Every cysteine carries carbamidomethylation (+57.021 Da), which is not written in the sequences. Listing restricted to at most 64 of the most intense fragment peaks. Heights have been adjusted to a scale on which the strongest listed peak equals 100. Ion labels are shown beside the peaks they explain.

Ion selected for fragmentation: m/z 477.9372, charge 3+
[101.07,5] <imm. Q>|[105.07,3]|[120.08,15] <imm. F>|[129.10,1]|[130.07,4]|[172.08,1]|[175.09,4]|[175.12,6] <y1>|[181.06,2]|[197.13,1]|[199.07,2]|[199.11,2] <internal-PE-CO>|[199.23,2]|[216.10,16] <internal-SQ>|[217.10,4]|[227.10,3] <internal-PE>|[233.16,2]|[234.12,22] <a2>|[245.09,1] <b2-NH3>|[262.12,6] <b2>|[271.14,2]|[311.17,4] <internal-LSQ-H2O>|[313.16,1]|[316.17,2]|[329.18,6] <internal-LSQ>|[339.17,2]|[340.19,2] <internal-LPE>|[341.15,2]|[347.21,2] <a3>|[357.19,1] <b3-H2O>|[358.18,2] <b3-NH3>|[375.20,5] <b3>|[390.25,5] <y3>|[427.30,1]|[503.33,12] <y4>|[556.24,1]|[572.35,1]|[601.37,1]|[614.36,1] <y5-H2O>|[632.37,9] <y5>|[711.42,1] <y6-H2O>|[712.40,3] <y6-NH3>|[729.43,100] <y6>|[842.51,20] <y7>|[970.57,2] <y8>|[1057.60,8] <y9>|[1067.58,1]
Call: NFLSQLPELSKR, firm
Modifications: none; Theoretical neutral mass: 1430.7882 Da; Precursor error: +1.1 ppm; Bonds covered: 9 of 11; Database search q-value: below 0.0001; Measured neutral mass: 1430.790 Da

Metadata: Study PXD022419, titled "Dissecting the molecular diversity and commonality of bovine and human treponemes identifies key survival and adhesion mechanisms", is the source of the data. Experimental condition: organism: Treponema phagedenis; material: cell pellet. The protein sample was treated with trypsin for digestion. The mass spectrometer was Q Exactive.